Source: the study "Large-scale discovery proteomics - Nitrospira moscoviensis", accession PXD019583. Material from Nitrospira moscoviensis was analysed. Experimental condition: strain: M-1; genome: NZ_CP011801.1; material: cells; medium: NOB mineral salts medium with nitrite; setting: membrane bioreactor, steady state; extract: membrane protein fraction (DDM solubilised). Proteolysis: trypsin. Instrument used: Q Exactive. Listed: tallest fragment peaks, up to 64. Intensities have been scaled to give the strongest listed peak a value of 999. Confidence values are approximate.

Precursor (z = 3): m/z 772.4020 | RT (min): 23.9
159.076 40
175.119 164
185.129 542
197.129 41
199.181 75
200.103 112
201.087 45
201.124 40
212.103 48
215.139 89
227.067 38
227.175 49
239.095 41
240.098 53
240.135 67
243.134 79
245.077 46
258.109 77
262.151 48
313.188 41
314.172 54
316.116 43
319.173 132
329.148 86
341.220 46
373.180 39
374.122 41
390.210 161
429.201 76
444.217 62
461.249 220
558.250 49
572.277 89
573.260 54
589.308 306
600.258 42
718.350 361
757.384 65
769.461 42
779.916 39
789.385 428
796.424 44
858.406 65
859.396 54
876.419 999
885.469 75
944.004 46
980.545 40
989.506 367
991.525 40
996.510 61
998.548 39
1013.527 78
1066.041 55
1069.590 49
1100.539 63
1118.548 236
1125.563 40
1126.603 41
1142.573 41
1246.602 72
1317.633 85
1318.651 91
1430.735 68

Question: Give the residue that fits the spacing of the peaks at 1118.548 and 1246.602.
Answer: They sit 128.054 apart, and that matches glutamine (Q) (residue mass 128.059).

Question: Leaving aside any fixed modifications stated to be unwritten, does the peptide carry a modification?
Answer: The answer is no.

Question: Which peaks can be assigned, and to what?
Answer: 175.12 -> y1; 262.15 -> y2; 319.17 -> y3; 390.21 -> y4; 461.25 -> y5; 589.31 -> y6; 718.35 -> y7; 789.39 -> y8; 876.42 -> y9; 989.51 -> y10; 1118.55 -> y11; 1246.60 -> y12; 1317.63 -> y13; 1430.74 -> y14; 779.92 -> y15(2+); 944.00 -> y18(2+); 1066.04 -> y20(2+); 185.13 -> b2; 314.17 -> b3; 429.20 -> b4; 757.38 -> b7; 885.47 -> b8; 998.55 -> b9; 1069.59 -> b10; 373.18 -> y4-NH3; 444.22 -> y5-NH3; 572.28 -> y6-NH3; 858.41 -> y9-H2O; 859.40 -> y9-NH3; 1100.54 -> y11-H2O; 980.55 -> b9-H2O; 159.08 -> int(SA); 200.10 -> int(AQ); 201.09 -> int(AE); 201.12 -> int(LS); 215.14 -> int(LE-CO); 227.07 -> int(ED-H2O); 240.10 -> int(QE-H2O); 243.13 -> int(LE); 245.08 -> int(ED); 258.11 -> int(QE); 313.19 -> int(LAQ); 329.15 -> int(AQE); 374.12 -> int(EDE)

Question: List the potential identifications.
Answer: ALEDEKAKLAQELSAEQAAGSR [99%]

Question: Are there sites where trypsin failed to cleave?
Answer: Total missed: 2 (after K6 and K8).

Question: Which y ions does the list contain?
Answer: y1, y2, y3, y4, y5, y6, y7, y8, y9, y10, y11, y12, y13, y14, y15, y18 and y20.

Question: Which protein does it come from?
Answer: OmpA-like domain-containing protein (NITMOv2_2507, A0A0K2GD97), residues 56 to 77.

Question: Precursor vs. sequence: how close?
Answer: The theoretical value, m/z 772.3994, yields a relative error of +3.3 ppm.